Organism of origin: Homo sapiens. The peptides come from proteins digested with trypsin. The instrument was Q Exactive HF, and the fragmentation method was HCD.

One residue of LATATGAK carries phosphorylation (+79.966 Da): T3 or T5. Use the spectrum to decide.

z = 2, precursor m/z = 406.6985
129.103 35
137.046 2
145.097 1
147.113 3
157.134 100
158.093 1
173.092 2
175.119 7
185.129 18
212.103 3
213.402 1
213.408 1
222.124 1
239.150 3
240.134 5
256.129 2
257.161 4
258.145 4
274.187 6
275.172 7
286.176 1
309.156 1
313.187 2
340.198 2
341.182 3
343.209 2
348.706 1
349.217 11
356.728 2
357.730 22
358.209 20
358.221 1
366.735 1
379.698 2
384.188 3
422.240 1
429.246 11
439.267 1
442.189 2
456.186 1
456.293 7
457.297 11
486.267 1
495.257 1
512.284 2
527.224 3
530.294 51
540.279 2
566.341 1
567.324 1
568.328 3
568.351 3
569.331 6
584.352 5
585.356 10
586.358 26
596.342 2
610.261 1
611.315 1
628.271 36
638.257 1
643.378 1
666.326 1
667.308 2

The site turns out to be T5: LATAT[+79.9663]GAK. b3 at 286.176, y4 at 456.186 and y5 at 527.224 can be matched with the modification on T5, but not with it on T3.

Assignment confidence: 98%
Matched peaks:
| m/z | ion |
|---|---|
| 129.103 | y1-H2O |
| 145.097 | int AT-CO |
| 147.113 | y1 |
| 157.134 | a2 |
| 173.092 | int AT |
| 185.129 | b2 |
| 257.161 | y3-H2O |
| 258.145 | y3-NH3 |
| 275.172 | y3 |
| 286.176 | b3 |
| 358.209 | y4-H3PO4 |
| 429.246 | y5-H3PO4 |
| 456.186 | y4 |
| 527.224 | y5 |
| 530.294 | y6-H3PO4 |
| 610.261 | y6-H2O |
| 628.271 | y6 |